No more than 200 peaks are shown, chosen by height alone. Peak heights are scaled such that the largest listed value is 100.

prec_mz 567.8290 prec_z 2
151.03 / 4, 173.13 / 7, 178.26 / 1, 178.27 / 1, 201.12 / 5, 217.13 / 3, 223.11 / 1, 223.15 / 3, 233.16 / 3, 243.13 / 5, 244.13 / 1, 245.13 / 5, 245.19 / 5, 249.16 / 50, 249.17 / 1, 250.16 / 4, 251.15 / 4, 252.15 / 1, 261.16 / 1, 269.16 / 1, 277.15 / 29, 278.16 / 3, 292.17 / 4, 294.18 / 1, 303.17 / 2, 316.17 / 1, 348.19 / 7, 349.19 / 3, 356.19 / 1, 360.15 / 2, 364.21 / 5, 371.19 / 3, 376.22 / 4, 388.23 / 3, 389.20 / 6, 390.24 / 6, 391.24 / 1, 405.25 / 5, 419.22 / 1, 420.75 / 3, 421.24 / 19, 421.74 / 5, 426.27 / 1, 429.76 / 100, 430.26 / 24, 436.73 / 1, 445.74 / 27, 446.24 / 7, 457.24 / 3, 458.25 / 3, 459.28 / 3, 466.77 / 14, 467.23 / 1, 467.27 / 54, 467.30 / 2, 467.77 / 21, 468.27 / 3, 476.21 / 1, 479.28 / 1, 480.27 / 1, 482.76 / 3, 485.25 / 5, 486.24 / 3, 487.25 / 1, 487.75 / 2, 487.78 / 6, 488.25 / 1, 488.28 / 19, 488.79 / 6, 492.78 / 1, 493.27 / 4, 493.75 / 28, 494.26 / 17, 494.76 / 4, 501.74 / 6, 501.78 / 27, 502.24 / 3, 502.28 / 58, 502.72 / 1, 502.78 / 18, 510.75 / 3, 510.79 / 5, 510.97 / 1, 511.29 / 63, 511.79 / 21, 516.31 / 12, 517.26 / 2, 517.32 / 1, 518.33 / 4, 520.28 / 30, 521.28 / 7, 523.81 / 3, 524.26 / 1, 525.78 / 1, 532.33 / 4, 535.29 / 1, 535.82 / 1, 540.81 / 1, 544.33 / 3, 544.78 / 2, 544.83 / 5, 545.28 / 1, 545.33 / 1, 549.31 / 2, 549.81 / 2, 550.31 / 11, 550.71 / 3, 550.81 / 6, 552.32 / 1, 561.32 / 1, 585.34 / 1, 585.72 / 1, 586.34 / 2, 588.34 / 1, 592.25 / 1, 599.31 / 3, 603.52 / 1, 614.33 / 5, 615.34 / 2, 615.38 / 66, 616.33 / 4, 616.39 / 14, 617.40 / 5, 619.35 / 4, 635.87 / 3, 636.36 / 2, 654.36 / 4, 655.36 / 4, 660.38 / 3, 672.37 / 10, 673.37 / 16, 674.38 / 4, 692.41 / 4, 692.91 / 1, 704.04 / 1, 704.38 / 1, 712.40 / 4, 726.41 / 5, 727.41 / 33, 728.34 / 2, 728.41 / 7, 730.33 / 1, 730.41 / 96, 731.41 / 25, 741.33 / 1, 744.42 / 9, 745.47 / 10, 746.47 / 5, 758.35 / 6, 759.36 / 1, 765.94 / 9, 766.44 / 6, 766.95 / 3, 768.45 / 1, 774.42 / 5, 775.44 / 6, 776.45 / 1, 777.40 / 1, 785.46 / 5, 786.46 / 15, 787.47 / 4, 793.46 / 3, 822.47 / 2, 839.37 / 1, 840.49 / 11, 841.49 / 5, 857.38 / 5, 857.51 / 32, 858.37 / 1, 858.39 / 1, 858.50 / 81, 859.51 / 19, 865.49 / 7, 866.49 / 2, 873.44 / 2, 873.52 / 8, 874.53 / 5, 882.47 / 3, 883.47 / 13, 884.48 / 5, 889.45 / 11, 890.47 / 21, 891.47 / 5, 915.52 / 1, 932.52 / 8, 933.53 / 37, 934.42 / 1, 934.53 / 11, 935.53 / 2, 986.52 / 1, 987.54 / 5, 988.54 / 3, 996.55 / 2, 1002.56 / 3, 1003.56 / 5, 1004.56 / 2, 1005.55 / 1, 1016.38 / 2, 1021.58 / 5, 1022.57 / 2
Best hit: LYKDVRDLL, probability 99%
PTMs: none; Formula: C52H87N13O15; Precursor error: -0.9 ppm; Share of listed intensity explained: 52%; Bonds covered: 8 of 8; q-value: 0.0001; From protein: tRNA endonuclease ANKZF1 (ANKZF1, Q9H8Y5); Position in protein: 271-279
Matched peaks: 244.13 int. KD, 245.19 y2, 249.16 a2, 250.16 a2 13C, 277.15 b2, 278.16 b2 13C, 292.17 int. YK, 388.23 b6^2+, 405.25 b3, 420.75 y7-H2O^2+, 421.24 y7-NH3^2+, 421.74 y7-NH3^2+ 13C, 429.76 y7^2+, 430.26 y7^2+ 13C, 436.73 b7-H2O^2+, 445.74 b7^2+, 446.24 b7^2+ 13C, 493.27 b8-H2O^2+, 502.28 b8^2+, 502.78 b8^2+ 13C, 511.29 y8^2+, 511.79 y8^2+ 13C, 516.31 y4, 517.32 y4 13C, 520.28 b4, 521.28 b4 13C, 615.38 y5, 616.39 y5 13C, 619.35 b5, 712.40 y6-H2O, 730.41 y6, 731.41 y6 13C, 775.44 b6, 840.49 y7-H2O, 841.49 y7-H2O 13C, 858.50 y7, 859.51 y7 13C, 873.44 b7-NH3, 890.47 b7, 891.47 b7 13C, 1003.56 b8, 1004.56 b8 13C, 1021.58 y8

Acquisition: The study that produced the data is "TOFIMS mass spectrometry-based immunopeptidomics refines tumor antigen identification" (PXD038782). Source species: Homo sapiens. Conditions of this sample: extract: HLA ligand immunoaffinity purification; method: Orbitrap Fusion Lumos DDA. Keep in mind that nobody digested this sample with a protease before measuring it. Acquired with CID fragmentation.